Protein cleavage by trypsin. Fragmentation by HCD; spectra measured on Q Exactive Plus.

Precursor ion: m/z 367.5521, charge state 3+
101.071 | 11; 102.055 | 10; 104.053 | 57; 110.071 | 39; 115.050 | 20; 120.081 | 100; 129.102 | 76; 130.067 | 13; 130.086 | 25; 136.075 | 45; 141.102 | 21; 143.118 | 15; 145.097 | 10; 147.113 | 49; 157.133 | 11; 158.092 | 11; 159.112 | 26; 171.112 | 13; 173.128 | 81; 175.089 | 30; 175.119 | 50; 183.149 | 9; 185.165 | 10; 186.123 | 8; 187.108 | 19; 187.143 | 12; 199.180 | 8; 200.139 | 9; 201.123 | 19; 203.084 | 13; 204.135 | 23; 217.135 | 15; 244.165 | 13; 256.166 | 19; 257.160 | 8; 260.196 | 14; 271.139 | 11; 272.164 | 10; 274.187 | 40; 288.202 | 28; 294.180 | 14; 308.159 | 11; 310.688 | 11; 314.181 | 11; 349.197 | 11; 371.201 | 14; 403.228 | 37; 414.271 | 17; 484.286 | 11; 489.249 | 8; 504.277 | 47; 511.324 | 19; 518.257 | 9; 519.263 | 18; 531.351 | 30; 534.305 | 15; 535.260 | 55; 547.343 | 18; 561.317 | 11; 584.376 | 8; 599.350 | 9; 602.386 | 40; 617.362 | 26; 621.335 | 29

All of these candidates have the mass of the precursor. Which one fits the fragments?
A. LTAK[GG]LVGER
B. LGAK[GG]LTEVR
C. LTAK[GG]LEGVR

B

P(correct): 99%
Peak labels:
y1 +R: 175.119
y2 +V: 274.187
y3 +E: 403.228
y4 +T: 504.277
y5 +L: 617.362
b2 +LG: 171.112
b4 +AK[GG]: 484.286
y1-NH3: 158.092
y2-NH3: 257.160
y5-H2O: 599.350
a2: 143.118
imm E: 102.055